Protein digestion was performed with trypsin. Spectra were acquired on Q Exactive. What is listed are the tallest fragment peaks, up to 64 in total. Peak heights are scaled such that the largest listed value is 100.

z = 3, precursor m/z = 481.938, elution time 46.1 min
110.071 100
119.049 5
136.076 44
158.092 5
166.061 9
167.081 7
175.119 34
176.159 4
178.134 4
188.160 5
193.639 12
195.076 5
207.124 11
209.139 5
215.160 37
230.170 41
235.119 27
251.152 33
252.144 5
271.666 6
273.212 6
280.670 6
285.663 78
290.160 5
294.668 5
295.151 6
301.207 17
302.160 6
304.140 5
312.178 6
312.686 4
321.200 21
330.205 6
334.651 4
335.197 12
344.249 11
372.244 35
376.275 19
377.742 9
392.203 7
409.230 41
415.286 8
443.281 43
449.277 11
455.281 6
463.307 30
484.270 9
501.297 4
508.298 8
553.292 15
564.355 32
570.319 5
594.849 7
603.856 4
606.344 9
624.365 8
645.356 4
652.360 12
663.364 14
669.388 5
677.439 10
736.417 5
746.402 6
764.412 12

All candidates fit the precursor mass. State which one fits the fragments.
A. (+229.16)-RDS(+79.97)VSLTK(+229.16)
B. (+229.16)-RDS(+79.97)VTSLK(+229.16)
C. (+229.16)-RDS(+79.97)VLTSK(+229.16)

Choice C ((+229.16)-RDS(+79.97)VLTSK(+229.16)).

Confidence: 99%
Interpreted peaks: 193.639 = b(1)^2, 230.170 = intact tag, 251.152 = b(2)^2, 285.663 = b(3)-98^2, 334.651 = b(3)^2, 335.197 = b(4)-98^2, 376.275 = y(1), 449.277 = parent-98^3, 463.307 = y(2), 484.270 = b(2)-17, 501.297 = b(2), 564.355 = y(3), 570.319 = b(3)-98, 669.388 = b(4)-98, 677.439 = y(4)